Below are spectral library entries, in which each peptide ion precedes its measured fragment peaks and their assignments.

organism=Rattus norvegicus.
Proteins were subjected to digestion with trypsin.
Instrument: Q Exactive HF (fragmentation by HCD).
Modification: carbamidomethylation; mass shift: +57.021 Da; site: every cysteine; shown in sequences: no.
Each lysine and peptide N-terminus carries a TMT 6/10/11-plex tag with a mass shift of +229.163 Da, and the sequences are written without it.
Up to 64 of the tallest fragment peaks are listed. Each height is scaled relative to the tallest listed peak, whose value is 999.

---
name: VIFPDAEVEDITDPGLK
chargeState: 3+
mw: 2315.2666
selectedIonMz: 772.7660
mzs: [643.436,1001.553,376.276,589.392,801.473,859.510,230.171,322.221,872.512,120.081,546.383,740.908,758.469,1344.694,442.324,489.362,344.146,501.279,102.056,436.760,229.119,1100.623,774.451,216.655,201.124,136.076,894.405,311.173,175.120,329.242,330.167,155.082,413.166,523.348,201.088,213.087,744.475,245.078,1229.664,367.161,110.072,642.435,343.255,183.150,312.158,197.129,472.267,593.385,216.632,284.125,401.241,973.568,885.533,101.072,956.595,766.417,490.322,211.145,507.318,550.815,765.416,159.092,216.679,824.470]
intensities: [999,435,362,279,179,179,173,168,160,159,124,122,120,112,109,106,103,99,97,92,84,79,77,74,74,64,63,62,58,52,52,51,50,49,47,47,44,43,42,42,42,41,40,39,38,37,35,34,32,32,32,31,30,30,29,29,29,29,29,29,28,28,28,27]
ann: ["y4","b7","y1","b3","b5","y6","tag ion","y4++","b6","immonium F","y3",null,"y5","b10","b2","y2","internal-VED",null,"immonium E",null,"internal-EV","b8",null,null,"internal-EV-CO",null,null,null,null,"b1","internal-DIT","internal-PG","internal-PDAE",null,"internal-AE","internal-PD",null,"internal-ED","b9",null,null,null,null,null,"internal-DIT-H2O",null,null,null,null,"internal-PDA",null,null,null,null,null,null,null,null,null,null,null,null,null,null]
Est. probability: 99%

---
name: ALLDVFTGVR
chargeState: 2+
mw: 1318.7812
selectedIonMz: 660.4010
mzs: [175.119,230.171,120.081,376.276,642.402,678.396,887.430,477.324,260.107,1162.656,301.208,373.191,136.076,590.410,741.474,638.376,110.072,217.149,102.056,643.354,104.053,775.393,414.291,384.262,1000.511,1019.594,653.680,158.093,654.012,758.386,906.511,271.177,273.212,845.446,793.414,1046.617,274.186,183.149,1161.652,248.181,645.013,401.288,527.376,604.335,1090.619,654.367,673.404,475.345,776.411,651.396,645.347,463.309,227.176,561.330,169.097,1145.656,817.442,314.183,112.088,629.350,835.483,784.421,787.913,639.365]
intensities: [999,762,755,698,600,484,445,430,355,320,314,294,260,246,245,233,228,202,200,197,196,195,181,175,166,164,158,158,153,137,129,128,127,125,123,117,116,113,111,109,109,107,103,103,99,97,92,92,92,90,89,89,88,86,84,84,83,81,80,79,78,77,76,76]
ann: ["y1","tag ion","immonium F",null,"b4","y6",null,null,null,null,"b1",null,null,null,"b5",null,null,null,null,null,null,null,"b2",null,null,"y9",null,"y1-NH3",null,null,"y8",null,"a1",null,"y7","b8","y2",null,null,null,null,null,"b3",null,null,null,null,null,null,"p-H2O++",null,null,null,null,null,null,null,"y3-NH3","immonium R-NH3",null,null,null,null,null]
Est. probability: 99%

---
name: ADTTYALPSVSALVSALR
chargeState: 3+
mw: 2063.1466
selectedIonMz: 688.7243
mzs: [852.432,1099.649,965.516,781.394,816.496,136.076,618.331,1002.596,729.464,658.425,545.341,600.320,185.093,446.274,167.082,915.565,259.181,266.150,382.195,287.176,834.442,175.119,550.328,216.879,120.081,426.720,703.405,157.097,353.182,824.436,376.275,284.160,1081.638,416.236,359.239,959.581,391.200,937.520,888.530,851.433,424.223,753.396,230.171,418.217,1082.626,590.319,475.346,267.134,307.142,104.054,122.179,517.283,1012.573,763.385,371.193,216.852,166.087,964.510,442.231,1090.613,981.503,288.204,1110.547,737.366]
intensities: [999,847,518,424,416,395,320,203,181,171,169,156,152,150,142,135,123,119,108,107,102,99,94,91,86,86,82,77,74,72,60,60,54,50,49,47,46,45,45,44,43,42,41,40,39,38,38,36,35,35,34,33,32,32,32,32,30,30,29,29,28,28,24,24]
ann: ["b6","y11","b7","b5","y8","immonium Y","b4","y10","y7","y6","y5","b4-H2O","internal-PS","y4","internal-PS-H2O","y9",null,"internal-PSV-H2O",null,null,null,"y1","y11++",null,null,null,null,"internal-PS-CO",null,"a6",null,"internal-PSV","y11-H2O","b2","y3",null,null,"a7",null,null,null,"a5","tag ion",null,"y11-NH3",null,null,null,null,null,null,"b3",null,"b5-H2O","internal-PSVS",null,null,null,"internal-PSVSA",null,null,"y2",null,null]
Est. probability: 99%

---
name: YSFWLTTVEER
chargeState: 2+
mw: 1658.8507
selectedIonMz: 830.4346
mzs: [230.171,376.276,175.119,304.162,918.479,821.426,393.234,798.382,120.081,1505.748,1503.744,1094.526,575.372,1502.753,835.491,216.695,1267.643,473.328,546.382,504.337,813.416,926.503,216.718,704.417,283.140,1200.630,795.347,489.356,627.332,101.071,1033.528,480.264,734.369,365.237,1430.680,808.416,801.376,822.445,136.075,668.416,1057.503,248.180,873.439,401.189,1356.690,1115.579,110.071,993.540,1032.514,1027.542,706.394,185.092,847.447,702.309,1180.582,440.306,666.310,517.280,1357.673,102.055,1110.574,459.741,1431.727,1095.504]
intensities: [999,832,593,468,390,335,320,305,298,295,288,267,257,250,246,239,225,216,212,209,206,169,169,168,165,162,151,150,149,147,145,140,134,124,123,120,119,114,110,109,108,104,104,103,101,98,98,96,95,95,94,93,93,92,90,90,90,85,85,84,84,84,82,79]
ann: ["tag ion",null,"y1","y2",null,"p-H2O++","b1",null,"immonium F",null,null,null,null,null,null,null,"y10",null,null,null,"b4","b5",null,null,null,null,null,null,"b3",null,"y8","b2","y6","a1",null,null,null,null,"immonium Y",null,null,null,null,null,"b9",null,null,null,null,"b6",null,null,"y7",null,"y9",null,null,null,null,"immonium E","b7-H2O",null,null,null]
Est. probability: 99%

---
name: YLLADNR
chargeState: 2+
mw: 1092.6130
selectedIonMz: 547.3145
mzs: [289.162,805.469,230.171,376.276,175.120,110.072,272.135,393.235,938.507,937.500,936.490,506.319,248.181,136.076,120.081,619.411,935.478,217.893,216.942,690.448,217.916,538.804,192.632,515.328,701.397,158.093,919.505,593.314,216.981,432.229,638.408,384.259,102.056,289.199,918.472,112.087,588.310,475.275,279.155,115.087,557.300,475.344,448.278,258.157,365.240,304.293,217.873,645.332,255.111,478.327,804.470,802.431,116.071,864.461,525.309,188.160,173.150,146.061,505.326,530.291,450.222,304.165,433.296,159.092]
intensities: [999,504,401,374,255,232,195,173,151,149,148,139,139,127,121,100,97,93,92,88,70,69,62,60,59,57,56,55,54,48,47,45,44,42,42,41,41,40,37,37,36,36,34,33,33,31,30,30,30,30,30,29,29,29,29,28,28,28,27,27,27,26,25,25]
ann: ["y2","b5","tag ion",null,"y1",null,"y2-NH3","b1",null,null,null,"b2",null,"immonium Y",null,"b3",null,null,null,"b4",null,"p-NH3++",null,null,"y6","y1-NH3","b6",null,null,null,null,null,null,null,null,"immonium R-NH3","y5",null,null,null,null,null,null,null,"a1",null,null,null,null,"a2",null,null,null,null,null,null,null,null,null,null,null,null,null,null]
Est. probability: 98%